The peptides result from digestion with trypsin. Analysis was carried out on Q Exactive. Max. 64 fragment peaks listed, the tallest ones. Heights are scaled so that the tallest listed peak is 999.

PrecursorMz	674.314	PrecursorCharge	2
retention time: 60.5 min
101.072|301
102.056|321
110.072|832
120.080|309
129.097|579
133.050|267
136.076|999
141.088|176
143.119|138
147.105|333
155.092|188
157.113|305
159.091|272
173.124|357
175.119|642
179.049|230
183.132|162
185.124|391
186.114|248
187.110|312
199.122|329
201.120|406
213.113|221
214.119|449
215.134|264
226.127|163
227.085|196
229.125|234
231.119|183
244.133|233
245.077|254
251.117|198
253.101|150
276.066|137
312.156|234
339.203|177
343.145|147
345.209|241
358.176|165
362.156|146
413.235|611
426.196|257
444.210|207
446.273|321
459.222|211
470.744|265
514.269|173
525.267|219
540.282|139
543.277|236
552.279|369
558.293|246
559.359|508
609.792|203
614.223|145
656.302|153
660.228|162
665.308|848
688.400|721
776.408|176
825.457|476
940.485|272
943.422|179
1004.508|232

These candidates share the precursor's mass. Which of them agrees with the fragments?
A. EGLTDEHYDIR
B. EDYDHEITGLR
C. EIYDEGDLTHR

B, which is EDYDHEITGLR.

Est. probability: 99%
Annotation:
ion	m/z
a1	102.056
imm. H	110.072
imm. Y	136.076
y1	175.119
b2	245.077
y7 2+	413.235
y4	446.273
y8 2+	470.744
y9-H2O 2+	543.277
y9 2+	552.279
y5	559.359
y10 2+	609.792
b5	660.228
precursor-H2O 2+	665.308
y6	688.400
y7	825.457
y8	940.485